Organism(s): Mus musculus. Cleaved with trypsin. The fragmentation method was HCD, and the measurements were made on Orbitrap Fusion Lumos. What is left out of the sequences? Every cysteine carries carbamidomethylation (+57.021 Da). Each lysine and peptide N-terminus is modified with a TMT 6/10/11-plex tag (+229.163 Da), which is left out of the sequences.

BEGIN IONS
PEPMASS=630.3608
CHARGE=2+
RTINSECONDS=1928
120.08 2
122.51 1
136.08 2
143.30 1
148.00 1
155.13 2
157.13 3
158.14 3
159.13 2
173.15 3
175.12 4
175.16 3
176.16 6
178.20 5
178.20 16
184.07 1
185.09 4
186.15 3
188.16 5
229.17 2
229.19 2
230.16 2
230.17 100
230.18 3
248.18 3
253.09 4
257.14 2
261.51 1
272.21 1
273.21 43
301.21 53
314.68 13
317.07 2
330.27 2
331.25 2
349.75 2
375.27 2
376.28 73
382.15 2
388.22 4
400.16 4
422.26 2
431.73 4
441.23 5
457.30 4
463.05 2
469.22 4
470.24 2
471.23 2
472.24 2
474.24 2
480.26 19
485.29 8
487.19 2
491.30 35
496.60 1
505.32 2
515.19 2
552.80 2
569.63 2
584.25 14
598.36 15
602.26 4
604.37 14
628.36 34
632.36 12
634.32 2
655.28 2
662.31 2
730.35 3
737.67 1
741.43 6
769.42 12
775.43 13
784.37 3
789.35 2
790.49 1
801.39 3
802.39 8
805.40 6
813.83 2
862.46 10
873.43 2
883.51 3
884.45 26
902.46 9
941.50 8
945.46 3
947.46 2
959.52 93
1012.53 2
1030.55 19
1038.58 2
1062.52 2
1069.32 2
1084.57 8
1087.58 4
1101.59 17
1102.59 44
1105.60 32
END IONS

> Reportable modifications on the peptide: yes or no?
No modification to report.

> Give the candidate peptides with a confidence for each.
APSFHDK (confidence 0.99)

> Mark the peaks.
cleaved tag at 230.17, y6 at 959.52, y1 at 376.28, b1 at 301.21, a1 at 273.21, y2 at 491.30, y3 at 628.36, b6 at 884.45, y6++ at 480.26, a4 at 604.37, internal PSFHD at 584.25, y4 at 775.43, b4 at 632.36, b5 at 769.42, y5 at 862.46, b3 at 485.29, y6-H2O at 941.50, a5 at 741.43, y5++ at 431.73, y4++ at 388.22, internal PSFH at 469.22, internal FHD at 400.16, internal HD at 253.09, a3 at 457.30, internal PS at 185.09, internal SFHD at 487.19, immonium F at 120.08

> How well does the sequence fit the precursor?
A theoretical m/z of 630.3611 puts the error at -0.4 ppm.

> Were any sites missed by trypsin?
There are none.